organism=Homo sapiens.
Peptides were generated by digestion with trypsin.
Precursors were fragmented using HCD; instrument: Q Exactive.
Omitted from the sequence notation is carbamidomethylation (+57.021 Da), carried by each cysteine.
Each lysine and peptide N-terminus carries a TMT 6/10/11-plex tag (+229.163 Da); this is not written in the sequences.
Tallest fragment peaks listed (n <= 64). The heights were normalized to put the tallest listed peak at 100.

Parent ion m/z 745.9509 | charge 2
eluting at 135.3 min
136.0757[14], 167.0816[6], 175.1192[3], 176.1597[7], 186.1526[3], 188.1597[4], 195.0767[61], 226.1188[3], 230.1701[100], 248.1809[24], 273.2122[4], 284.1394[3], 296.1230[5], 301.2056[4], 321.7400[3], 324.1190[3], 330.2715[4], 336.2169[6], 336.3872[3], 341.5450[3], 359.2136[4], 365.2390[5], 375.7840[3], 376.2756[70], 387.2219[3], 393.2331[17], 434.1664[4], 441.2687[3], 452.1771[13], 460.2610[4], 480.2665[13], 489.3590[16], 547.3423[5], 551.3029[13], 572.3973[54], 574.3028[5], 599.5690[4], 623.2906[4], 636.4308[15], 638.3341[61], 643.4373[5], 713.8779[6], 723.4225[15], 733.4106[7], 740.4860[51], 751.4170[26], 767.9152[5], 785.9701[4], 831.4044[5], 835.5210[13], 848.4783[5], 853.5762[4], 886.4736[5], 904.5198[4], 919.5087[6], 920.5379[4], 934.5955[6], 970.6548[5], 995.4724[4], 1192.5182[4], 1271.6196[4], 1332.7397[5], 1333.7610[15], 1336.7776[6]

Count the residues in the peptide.
Its length is 10 residues.

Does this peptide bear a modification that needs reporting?
No, none.

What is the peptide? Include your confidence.
YSASLPAPVK
Posterior probability: 99%
Close rivals: none in contention

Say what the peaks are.
136.0757 is Y immonium, 230.1701 is whole tag, 365.2390 is a1, 376.2756 is y1, 393.2331 is b1, 480.2665 is b2, 551.3029 is b3, 572.3973 is y3, 638.3341 is b4, 643.4373 is y4, 723.4225 is a5, 733.4106 is b5-H2O, 740.4860 is y5, 751.4170 is b5, 848.4783 is b6, 853.5762 is y6, 919.5087 is b7